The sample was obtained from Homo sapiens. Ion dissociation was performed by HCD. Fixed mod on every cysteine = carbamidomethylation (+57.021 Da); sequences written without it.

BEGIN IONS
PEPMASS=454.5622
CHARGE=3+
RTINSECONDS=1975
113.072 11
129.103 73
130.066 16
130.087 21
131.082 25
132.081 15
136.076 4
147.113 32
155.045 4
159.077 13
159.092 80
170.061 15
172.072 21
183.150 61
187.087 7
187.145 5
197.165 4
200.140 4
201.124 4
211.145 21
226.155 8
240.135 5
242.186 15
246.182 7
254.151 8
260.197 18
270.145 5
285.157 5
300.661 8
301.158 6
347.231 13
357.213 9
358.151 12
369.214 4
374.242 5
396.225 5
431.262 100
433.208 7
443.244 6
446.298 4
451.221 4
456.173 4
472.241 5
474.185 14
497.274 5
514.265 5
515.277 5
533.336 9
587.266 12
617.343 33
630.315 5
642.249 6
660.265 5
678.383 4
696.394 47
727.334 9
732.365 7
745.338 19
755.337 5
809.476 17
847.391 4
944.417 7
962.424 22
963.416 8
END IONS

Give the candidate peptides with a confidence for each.
* GTLKDDDWGNIK (0.99)

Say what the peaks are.
  129.103 y1-18
  130.087 y1-17
  131.082 a2
  147.113 y1
  159.077 b2
  159.092 imm W
  172.072 internal GN
  242.186 y2-18
  254.151 b3-18
  260.197 y2
  285.157 internal GNI
  300.661 y5-17^2
  357.213 y3-17
  358.151 internal WGN
  374.242 y3
  431.262 y4
  472.241 internal LKDD
  474.185 internal KDDD
  497.274 b5-18
  617.343 y5
  630.315 b6
  727.334 b7-18
  732.365 y6
  745.338 b7
  847.391 y7
  944.417 y8-18
  962.424 y8
Probable co-eluting peptide: PLYSVTVK (2+), giving b2 211.145, y2 246.182, y3 347.231, y4 446.298, y6 696.394, y7 809.476